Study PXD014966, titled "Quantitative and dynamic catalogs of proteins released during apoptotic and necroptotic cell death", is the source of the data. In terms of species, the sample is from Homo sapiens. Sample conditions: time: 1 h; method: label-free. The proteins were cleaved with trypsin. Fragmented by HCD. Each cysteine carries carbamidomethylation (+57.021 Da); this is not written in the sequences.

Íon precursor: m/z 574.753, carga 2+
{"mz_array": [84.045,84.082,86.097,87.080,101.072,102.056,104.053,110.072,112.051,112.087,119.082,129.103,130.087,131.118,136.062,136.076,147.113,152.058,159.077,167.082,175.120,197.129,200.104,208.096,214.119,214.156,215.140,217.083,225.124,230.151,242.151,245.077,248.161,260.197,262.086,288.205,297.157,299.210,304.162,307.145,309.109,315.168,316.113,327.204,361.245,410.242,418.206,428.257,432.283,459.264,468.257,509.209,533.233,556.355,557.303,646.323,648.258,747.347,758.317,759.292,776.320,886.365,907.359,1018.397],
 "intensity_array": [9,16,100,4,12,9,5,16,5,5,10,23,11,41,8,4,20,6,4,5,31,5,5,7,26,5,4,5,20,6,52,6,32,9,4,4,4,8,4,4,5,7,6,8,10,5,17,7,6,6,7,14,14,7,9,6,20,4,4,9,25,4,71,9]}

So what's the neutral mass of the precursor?
It is 1147.491 Da, since (m/z − 1.00728) × 2 gives that value.

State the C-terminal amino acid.
The residue is arginine (R).

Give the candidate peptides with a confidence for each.
LQMQDDNER
Probability correct: 0.99

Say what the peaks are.
imm. L/I at 86.097, y7 at 907.359, b2 at 242.151, y1 at 175.120, y6 at 776.320, b2-NH3 at 225.124, y5 at 648.258, y3 at 418.206, y4 at 533.233, y8-H2O^2 at 509.209, imm. Q at 101.072, y8-NH3 at 1018.397, y6-NH3 at 759.292, imm. E-H2O at 84.045, imm. E at 102.056, imm. R-NH3 at 112.087, imm. M at 104.053, a2 at 214.156, y2 at 304.162